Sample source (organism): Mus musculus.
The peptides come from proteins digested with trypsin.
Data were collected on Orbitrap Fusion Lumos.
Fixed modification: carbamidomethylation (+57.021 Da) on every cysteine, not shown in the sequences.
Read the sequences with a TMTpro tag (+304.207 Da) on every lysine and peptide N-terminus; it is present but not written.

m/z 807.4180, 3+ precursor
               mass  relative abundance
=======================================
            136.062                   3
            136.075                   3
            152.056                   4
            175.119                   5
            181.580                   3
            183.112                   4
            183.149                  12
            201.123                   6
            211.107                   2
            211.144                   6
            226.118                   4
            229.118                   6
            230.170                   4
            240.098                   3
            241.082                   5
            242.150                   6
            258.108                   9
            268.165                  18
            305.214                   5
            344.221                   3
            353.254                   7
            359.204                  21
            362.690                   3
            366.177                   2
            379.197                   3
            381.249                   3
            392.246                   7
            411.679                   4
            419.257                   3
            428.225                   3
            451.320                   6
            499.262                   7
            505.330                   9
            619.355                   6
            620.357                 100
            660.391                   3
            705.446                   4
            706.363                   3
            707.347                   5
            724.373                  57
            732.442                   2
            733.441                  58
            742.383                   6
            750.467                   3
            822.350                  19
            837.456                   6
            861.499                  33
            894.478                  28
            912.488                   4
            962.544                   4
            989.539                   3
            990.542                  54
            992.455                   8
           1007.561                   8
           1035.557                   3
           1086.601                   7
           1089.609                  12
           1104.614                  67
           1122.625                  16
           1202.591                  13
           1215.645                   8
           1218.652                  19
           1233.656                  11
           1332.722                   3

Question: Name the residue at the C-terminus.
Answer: Arginine [R].

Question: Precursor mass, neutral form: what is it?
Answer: Using (m/z − 1.00728) × 3, the mass is 2419.232 Da.

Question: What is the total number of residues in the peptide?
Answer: 19 residues in total.

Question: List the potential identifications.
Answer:
* SLDLQEVEPLGLPQAS[+79.9663]PSR (99%)

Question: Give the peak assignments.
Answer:
- y1, 175.119
- internal-PL-CO, 183.149
- internal-LD-CO, 201.123
- internal-PL, 211.144
- internal-PQ, 226.118
- internal-LD, 229.118
- internal-QE-H2O, 240.098
- internal-LQ, 242.150
- internal-QE, 258.108
- internal-PLG, 268.165
- cleaved tag, 305.214
- y3, 359.204
- y7-H3PO4++, 362.690
- internal-PLGL, 381.249
- b1, 392.246
- y7++, 411.679
- y4-H3PO4, 428.225
- y5-H3PO4, 499.262
- b2, 505.330
- b3, 620.357
- a4, 705.446
- y13-NH3++, 707.347
- y7-H3PO4, 724.373
- b4, 733.441
- y7, 822.350
- y8-H3PO4, 837.456
- b5, 861.499
- y9-H3PO4, 894.478
- a6, 962.544
- b6, 990.542
- y9, 992.455
- y10-H3PO4, 1007.561
- b7, 1089.609
- y11-H3PO4, 1104.614
- y11, 1202.591
- b8, 1218.652
- y12-H3PO4, 1233.656
- y13-H3PO4, 1332.722